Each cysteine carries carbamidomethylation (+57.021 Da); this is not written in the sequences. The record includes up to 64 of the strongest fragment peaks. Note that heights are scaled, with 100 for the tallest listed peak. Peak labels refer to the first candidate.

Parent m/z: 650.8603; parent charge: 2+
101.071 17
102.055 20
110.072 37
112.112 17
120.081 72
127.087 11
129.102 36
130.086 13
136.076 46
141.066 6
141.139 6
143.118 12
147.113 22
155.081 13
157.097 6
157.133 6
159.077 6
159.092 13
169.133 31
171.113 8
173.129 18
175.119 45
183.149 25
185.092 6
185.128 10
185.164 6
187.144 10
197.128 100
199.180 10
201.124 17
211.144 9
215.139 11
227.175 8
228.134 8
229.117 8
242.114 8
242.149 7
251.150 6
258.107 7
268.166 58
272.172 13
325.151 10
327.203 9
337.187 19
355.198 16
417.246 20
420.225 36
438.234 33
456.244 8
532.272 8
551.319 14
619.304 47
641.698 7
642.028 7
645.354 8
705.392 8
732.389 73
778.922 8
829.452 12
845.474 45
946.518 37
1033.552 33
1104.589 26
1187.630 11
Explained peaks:
102.06	imm(E)
112.11	a1
141.07	internal AS-H2O
159.08	internal AS
169.13	a2
173.13	internal LS-CO
175.12	y1
187.14	internal TL-CO
197.13	b2
199.18	internal LL-CO
201.12	internal LS
215.14	internal TL
227.18	internal LL
229.12	internal DI
268.17	b3
327.20	a4
337.19	b4-H2O
355.20	b4
417.25	y3
438.23	b5-H2O
456.24	b5
532.27	y4
551.32	b6-H2O
619.30	y5
732.39	y6
845.47	y7
946.52	y8
1033.55	y9
1104.59	y10
Top hit: [+26.0157]-IGASTLLSDIER (80%)

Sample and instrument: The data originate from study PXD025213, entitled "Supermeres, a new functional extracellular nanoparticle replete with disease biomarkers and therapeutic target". Species of origin: Homo sapiens. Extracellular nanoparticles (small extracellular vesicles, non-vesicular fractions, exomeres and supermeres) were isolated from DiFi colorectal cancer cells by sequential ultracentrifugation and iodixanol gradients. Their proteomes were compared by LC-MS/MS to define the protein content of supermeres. Digestion of the proteins employed trypsin. Instrument and fragmentation method: Q Exactive Plus, HCD.